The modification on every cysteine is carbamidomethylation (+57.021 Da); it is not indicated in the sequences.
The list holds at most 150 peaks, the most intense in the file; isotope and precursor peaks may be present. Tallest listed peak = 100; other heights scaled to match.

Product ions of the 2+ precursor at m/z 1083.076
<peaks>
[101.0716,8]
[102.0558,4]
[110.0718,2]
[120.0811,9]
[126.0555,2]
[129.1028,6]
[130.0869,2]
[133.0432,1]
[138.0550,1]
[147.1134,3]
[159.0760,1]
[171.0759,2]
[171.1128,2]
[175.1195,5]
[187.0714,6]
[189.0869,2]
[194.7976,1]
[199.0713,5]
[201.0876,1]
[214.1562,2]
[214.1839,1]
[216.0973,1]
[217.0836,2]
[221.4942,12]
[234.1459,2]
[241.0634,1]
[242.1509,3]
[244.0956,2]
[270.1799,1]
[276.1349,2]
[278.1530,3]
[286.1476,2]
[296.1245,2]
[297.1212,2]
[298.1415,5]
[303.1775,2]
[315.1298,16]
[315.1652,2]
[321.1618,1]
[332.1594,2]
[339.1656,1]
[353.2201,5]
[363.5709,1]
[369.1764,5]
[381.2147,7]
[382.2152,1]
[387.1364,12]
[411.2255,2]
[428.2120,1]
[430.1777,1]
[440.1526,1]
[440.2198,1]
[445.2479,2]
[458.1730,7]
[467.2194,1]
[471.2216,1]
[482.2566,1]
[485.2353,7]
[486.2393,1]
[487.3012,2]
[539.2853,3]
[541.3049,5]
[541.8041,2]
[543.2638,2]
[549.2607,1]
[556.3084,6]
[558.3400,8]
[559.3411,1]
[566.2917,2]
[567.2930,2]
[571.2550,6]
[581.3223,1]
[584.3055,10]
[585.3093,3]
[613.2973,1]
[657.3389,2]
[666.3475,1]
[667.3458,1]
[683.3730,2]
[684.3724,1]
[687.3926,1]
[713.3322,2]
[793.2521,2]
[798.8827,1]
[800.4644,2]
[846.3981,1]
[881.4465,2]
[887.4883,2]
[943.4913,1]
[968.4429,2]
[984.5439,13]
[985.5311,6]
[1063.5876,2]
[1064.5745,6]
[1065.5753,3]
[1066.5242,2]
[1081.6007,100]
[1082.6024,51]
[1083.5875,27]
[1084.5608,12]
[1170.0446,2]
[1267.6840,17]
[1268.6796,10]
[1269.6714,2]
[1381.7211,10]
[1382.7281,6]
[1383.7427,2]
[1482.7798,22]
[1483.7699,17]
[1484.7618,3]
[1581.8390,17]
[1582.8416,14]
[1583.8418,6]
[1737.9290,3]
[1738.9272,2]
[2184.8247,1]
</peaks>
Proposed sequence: GEQLGVVTNWPPSLEAALQR (firm)
PTMs: none
Calculated monoisotopic mass: 2164.1277 Da
Share of listed intensity explained: 41%
Protein: Disco-interacting protein 2 homolog C (DIP2C, Q9Y2E4)
Protein positions: 307-326
Observed mass: 2164.137 Da
Order not fixed by the main ion series: G1-E2, L14-E15, A17-L18
Assignments:
m/z 101.0716: imm Q
m/z 102.0558: imm E
m/z 159.0760: a2
m/z 171.1128: int. LG
m/z 175.1195: y1
m/z 187.0714: b2
m/z 201.0876: int. EA
m/z 214.1562: int. QL-CO
m/z 216.0973: int. TN
m/z 242.1509: int. QL
m/z 270.1799: int. LGV
m/z 286.1476: y2-NH3
m/z 297.1212: b3-H2O
m/z 303.1775: y2
m/z 315.1298: b3
m/z 315.1652: int. VTN
m/z 428.2120: b4
m/z 467.2194: b5-H2O
m/z 485.2353: b5
m/z 486.2393: b5 isotope
m/z 487.3012: y4
m/z 541.3049: y10++
m/z 541.8041: y10++ isotope
m/z 556.3084: a6
m/z 558.3400: y5
m/z 559.3411: y5 isotope
m/z 566.2917: b6-H2O
m/z 584.3055: b6
m/z 585.3093: b6 isotope
m/z 666.3475: b7-NH3
m/z 667.3458: b7-NH3 isotope
m/z 683.3730: b7
m/z 684.3724: b7 isotope
m/z 800.4644: y7
m/z 881.4465: b9-NH3
m/z 887.4883: y8
m/z 984.5439: y9
m/z 1063.5876: y10-H2O
m/z 1064.5745: y10-NH3
m/z 1065.5753: y10-NH3 isotope
m/z 1066.5242: b10-H2O
m/z 1267.6840: y11
m/z 1268.6796: y11 isotope
m/z 1381.7211: y12
m/z 1382.7281: y12 isotope
m/z 1383.7427: y12 2nd isotope
m/z 1482.7798: y13
m/z 1581.8390: y14
m/z 1582.8416: y14 isotope
m/z 1583.8418: y14 2nd isotope
m/z 1737.9290: y16
m/z 1738.9272: y16 isotope

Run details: Organism of origin: Homo sapiens. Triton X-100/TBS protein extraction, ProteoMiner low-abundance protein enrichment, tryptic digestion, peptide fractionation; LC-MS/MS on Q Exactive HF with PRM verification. Enzymatic digestion was performed using trypsin. Fragmentation used: HCD.